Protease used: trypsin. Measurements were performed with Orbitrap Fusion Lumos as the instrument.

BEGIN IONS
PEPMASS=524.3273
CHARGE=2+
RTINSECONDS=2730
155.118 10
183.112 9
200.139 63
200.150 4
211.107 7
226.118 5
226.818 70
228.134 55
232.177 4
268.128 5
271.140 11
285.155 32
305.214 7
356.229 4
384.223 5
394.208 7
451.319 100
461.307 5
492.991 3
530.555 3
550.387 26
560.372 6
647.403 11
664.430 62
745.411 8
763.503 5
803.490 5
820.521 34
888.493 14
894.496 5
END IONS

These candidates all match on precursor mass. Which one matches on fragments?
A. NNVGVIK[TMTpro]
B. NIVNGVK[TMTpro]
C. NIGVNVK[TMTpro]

Choose C, NIGVNVK[TMTpro].

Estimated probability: 99%
Ion assignments:
451.319 → y1
200.139 → a2
664.430 → y3
228.134 → b2
820.521 → y5
285.155 → b3
550.387 → y2
271.140 → internal-GVN
647.403 → y3-NH3
305.214 → whole tag
211.107 → b2-NH3
803.490 → y5-NH3
763.503 → y4
384.223 → b4
268.128 → b3-NH3
356.229 → a4